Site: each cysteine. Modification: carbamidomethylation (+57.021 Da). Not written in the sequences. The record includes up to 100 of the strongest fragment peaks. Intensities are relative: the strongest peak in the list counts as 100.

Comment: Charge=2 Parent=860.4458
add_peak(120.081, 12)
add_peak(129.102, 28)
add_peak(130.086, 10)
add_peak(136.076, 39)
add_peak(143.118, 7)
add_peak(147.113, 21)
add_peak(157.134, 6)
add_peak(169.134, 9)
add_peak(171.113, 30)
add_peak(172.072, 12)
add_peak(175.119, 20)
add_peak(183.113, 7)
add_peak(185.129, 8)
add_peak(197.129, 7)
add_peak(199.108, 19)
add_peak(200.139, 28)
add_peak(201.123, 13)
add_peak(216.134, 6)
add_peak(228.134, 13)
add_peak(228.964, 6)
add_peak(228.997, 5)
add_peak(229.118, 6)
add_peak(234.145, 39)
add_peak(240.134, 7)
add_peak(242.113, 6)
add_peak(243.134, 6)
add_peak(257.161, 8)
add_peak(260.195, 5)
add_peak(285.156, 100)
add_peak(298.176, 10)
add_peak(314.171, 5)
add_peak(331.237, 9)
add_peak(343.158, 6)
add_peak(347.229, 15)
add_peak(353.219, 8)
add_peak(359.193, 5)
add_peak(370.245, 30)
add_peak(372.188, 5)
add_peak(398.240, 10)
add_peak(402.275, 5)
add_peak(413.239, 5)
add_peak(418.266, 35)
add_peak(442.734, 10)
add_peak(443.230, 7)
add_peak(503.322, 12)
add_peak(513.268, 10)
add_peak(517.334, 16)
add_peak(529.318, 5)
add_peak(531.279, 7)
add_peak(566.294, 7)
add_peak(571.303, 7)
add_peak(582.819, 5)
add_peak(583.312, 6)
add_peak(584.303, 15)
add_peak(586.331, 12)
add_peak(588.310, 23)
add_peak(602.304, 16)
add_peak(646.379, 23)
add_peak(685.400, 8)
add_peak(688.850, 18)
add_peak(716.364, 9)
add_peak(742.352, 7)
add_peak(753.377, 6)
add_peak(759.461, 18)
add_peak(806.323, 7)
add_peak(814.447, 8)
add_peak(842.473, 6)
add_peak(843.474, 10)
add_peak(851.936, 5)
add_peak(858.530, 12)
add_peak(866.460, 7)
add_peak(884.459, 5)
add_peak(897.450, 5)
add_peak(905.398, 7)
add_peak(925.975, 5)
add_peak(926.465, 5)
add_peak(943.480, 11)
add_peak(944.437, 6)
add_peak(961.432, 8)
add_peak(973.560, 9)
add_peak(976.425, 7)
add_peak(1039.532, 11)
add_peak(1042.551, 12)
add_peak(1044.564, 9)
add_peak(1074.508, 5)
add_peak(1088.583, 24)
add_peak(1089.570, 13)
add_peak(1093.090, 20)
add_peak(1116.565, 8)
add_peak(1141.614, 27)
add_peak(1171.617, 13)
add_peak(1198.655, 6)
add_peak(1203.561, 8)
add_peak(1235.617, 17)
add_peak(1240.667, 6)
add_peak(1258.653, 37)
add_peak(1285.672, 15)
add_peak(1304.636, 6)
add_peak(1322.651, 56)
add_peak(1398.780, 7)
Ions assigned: 129.102 is y1-H2O; 130.086 is y1-NH3; 143.118 is a2; 147.113 is y1; 171.113 is b2; 216.134 is y2-H2O; 234.145 is y2; 257.161 is a3; 285.156 is b3; 347.229 is y3; 370.245 is a4; 372.188 is int GNIS; 398.240 is b4; 413.239 is int IEVA; 418.266 is y4; 517.334 is y5; 646.379 is y6; 759.461 is y7; 851.936 is p-NH3^2; 858.530 is y8; 961.432 is b9; 973.560 is y9; 1074.508 is b10; 1088.583 is y10; 1171.617 is y11-CH4SO; 1203.561 is b11; 1235.617 is y11; 1258.653 is y12-CH4SO; 1304.636 is y12-H2O; 1322.651 is y12
Sequence: IGNISM(ox)DDVIEVAISK
Chance of being right: 99%
Competing matches: none
Modified residues: oxidation on M6 | Calculated monoisotopic mass: 1718.8761 Da | Precursor mass error: +0.6 ppm | Explained intensity: 47% | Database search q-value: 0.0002

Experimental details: Recorded for this sample: organism: Metallosphaera javensis and Candidatus Micrarchaeota ARM-1; material: whole cells; treatment: co-culture with symbiont ARM-1. Proteins were subjected to digestion with trypsin. Fragmentation by HCD; spectra measured on Orbitrap Exploris 480.